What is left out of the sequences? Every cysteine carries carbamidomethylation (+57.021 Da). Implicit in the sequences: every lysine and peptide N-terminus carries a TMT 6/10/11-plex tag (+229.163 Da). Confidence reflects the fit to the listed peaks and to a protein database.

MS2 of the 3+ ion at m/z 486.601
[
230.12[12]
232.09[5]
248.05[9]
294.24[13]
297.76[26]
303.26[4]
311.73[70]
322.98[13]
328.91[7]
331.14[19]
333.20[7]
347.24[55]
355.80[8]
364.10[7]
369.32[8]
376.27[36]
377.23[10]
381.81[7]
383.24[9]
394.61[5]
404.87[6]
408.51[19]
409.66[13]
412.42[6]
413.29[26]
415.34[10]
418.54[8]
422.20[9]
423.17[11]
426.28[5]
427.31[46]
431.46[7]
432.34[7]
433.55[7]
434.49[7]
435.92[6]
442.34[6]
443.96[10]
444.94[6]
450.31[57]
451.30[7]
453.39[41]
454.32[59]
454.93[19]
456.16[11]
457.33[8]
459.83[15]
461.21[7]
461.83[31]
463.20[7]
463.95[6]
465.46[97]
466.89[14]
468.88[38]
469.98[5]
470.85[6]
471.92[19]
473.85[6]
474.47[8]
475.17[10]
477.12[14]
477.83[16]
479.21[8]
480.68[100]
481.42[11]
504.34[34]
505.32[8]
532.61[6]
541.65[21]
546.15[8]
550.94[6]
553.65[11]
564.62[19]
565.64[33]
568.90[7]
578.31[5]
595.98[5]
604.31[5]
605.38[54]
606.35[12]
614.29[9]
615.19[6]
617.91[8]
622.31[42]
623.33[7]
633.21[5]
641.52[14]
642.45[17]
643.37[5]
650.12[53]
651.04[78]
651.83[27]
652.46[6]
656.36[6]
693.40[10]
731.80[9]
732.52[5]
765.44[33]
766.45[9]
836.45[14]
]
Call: TPGHACTQK
How sure: confident
PTMs: only the fixed ones; Formula: C56[13C]8H106N16[15N]2O18S; Intensity explained: 37%; Precursor neutral mass: 1456.781 Da; Order not fixed by the main ion series: P2-H4
Fragment assignments: 376.27 [y1], 504.34 [y2], 605.38 [y3], 765.44 [y4], 383.24 [y4^2+], 836.45 [y5], 564.62 [y8^2+], 331.14 [b1], 622.31 [b4], 311.73 [b4^2+], 693.40 [b5], 347.24 [b5^2+], 427.31 [b6^2+], 477.83 [b7^2+], 604.31 [b4-H2O], 468.88 [b7-H2O^2+], 480.68 [p-H2O^3+], 377.23 [y1 M+1], 505.32 [y2 M+1], 606.35 [y3 M+1], 623.33 [b4 M+1], 766.45 [y4 M+1]

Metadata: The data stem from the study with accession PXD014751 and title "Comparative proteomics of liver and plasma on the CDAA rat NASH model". Taxon: Rattus norvegicus. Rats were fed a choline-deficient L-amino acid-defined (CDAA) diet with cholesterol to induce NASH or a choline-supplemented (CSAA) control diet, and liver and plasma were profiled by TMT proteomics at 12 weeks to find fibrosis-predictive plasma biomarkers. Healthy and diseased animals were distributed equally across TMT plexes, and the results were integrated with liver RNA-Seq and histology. Recorded for this sample: strain: Han Wistar (RjHan:WI); time: 12 weeks on diet; diet: CDAA and CSAA animals mixed in one TMT plex. Protein digestion was performed with trypsin. Fragmentation: CID; instrument: Orbitrap Fusion Lumos. Expect fragment mass errors of up to 0.5 m/z.